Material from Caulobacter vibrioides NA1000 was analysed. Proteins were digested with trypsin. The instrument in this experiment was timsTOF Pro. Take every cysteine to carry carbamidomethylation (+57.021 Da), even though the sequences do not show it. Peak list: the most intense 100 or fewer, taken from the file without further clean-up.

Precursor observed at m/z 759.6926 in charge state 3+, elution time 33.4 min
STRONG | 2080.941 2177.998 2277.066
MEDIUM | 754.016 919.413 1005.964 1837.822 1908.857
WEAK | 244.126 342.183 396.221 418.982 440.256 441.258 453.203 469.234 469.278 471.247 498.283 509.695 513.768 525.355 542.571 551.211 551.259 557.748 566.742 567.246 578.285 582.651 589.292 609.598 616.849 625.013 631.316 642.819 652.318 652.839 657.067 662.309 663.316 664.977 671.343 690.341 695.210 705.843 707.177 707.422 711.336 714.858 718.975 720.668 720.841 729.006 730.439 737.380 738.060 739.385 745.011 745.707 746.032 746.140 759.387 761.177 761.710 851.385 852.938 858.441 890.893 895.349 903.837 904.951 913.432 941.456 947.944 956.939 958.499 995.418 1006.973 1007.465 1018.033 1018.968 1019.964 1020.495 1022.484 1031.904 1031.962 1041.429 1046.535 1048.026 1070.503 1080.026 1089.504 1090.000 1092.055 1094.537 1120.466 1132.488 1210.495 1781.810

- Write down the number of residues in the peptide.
  21 amino acid residues.

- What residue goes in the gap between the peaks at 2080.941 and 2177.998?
  They sit 97.057 apart, and that matches proline (P) (residue mass 97.053).

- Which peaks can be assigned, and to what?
  - 453.203: y3
- 851.385: y6
- 995.418: y8
- 1132.488: y9
- 566.742: y9^2
- 890.893: y15^2
- 1837.822: y16
- 919.413: y16^2
- 1908.857: y17
- 2080.941: y19
- 2177.998: y20
- 1089.504: y20^2
- 440.256: b5
- 858.441: b9
- 551.211: y4-NH3
- 557.748: y9-H2O^2
- 1031.962: y19-H2O^2
- 754.016: precursor-NH3^3
- 2277.066: precursor
- 441.258: b5 M+1
- 567.246: y9^2 M+1
- 1090.000: y20^2 M+1

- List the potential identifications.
  1. VPATAGPTYVSTHGSPWDYDR (very strong, 99%)

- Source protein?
  Alkaline phosphatase (CCNA_02545, A0A0H3CCE1), residues 483 to 503.

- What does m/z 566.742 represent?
  m/z 566.742 is assigned as y9^2, that is, the last 9 residues (HGSPWDYDR), charge 2+.